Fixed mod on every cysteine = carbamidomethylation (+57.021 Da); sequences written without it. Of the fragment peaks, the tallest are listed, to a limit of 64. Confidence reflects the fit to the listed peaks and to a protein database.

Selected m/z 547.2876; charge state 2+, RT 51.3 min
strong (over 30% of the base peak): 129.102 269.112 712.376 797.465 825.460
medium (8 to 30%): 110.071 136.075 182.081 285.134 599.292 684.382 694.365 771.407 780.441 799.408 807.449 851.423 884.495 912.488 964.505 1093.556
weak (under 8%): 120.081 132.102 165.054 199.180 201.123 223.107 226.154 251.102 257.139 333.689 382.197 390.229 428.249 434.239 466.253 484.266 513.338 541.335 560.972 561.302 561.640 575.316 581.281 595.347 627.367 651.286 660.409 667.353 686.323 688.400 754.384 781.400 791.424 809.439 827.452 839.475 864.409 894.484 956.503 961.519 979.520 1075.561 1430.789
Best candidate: HFKADLISY (prob. 0.99)
Theoretical neutral mass: 1092.5604 Da | Mass error: +0.2 ppm | Stretches of unproven order: K3-A4
Peak assignments:
y1: 182.081
y2: 269.112
y3: 382.197
y7: 809.439
y8: 956.503
b2: 285.134
b4: 484.266
b5: 599.292
b6: 712.376
b7: 825.460
b8: 912.488
y2-H2O: 251.102
y7-H2O: 791.424
b4-H2O: 466.253
b5-H2O: 581.281
b6-H2O: 694.365
b7-H2O: 807.449
b8-H2O: 894.484
a2: 257.139
a6: 684.382
a7: 797.465
a8: 884.495
internal-IS: 201.123
internal-KADL: 428.249
immonium H: 110.071
immonium F: 120.081
immonium Y: 136.075

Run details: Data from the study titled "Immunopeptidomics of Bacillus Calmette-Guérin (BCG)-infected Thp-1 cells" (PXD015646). Recorded for this sample: organism: Homo sapiens infected with Mycobacterium bovis BCG; strain: THP-1; material: macrophage-like cells (PMA-differentiated); treatment: infection with BCG-GFP; extract: HLA class I-bound peptides (W6/32 immunoprecipitation); fraction: pooled even HPLC fractions. No enzymatic digestion preceded the measurement of these peptides. Instrument = Orbitrap Fusion Lumos.